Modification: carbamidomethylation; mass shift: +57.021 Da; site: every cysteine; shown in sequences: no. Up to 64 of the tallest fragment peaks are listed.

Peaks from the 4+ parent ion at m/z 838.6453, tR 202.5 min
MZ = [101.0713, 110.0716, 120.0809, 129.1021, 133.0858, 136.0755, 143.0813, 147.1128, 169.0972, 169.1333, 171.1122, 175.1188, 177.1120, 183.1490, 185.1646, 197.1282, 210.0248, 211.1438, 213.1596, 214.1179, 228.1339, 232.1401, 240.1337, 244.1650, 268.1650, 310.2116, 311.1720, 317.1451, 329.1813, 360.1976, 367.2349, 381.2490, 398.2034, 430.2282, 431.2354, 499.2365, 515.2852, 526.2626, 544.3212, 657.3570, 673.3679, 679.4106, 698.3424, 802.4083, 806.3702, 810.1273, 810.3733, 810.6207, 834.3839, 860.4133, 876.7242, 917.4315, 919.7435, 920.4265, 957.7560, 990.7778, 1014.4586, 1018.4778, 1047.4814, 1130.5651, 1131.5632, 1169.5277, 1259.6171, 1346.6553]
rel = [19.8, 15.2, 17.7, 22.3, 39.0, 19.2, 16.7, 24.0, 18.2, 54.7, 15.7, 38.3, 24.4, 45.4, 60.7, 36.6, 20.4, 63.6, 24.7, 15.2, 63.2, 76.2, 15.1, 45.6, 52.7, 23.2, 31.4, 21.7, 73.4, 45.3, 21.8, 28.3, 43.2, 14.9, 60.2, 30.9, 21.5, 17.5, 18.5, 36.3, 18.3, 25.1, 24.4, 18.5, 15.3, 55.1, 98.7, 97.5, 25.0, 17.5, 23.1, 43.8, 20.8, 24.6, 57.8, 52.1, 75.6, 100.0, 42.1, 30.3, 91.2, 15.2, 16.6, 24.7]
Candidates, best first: {"LPVAVNEQTGNGERDEMDLLGDHEENLAER isolated at M+1": "fairly confident"}
PTMs: none; Matched intensity: 39%; Backbone bonds with an ion: 12 of 29; Protein: Protein PAT1 homolog 1 (PATL1, Q86TB9); Position in protein: 60-89; Organism: Homo sapiens; Observed mass: 3350.552 Da (M+1 peak); Stretches of unproven order: Q8-D18, G21-D22, E24-E29
Interpreted peaks:
101.07	imm. Q
110.07	imm. H
175.12	y1
183.15	a2
211.14	b2
268.17	internal PVA
310.21	b3
367.23	internal PVAV
381.25	b4
499.24	y8++
698.34	y12++
810.13	y29++++
810.37	y29++++ isotope
810.62	y29++++ 2nd isotope
860.41	y7
876.72	y23+++
919.74	y24+++
957.76	y25+++
990.78	y26+++
1014.46	y27+++
1047.48	y28+++
1169.53	y10

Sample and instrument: Sample species: Homo sapiens. Proteins were subjected to digestion with trypsin. How were the ions fragmented? By HCD.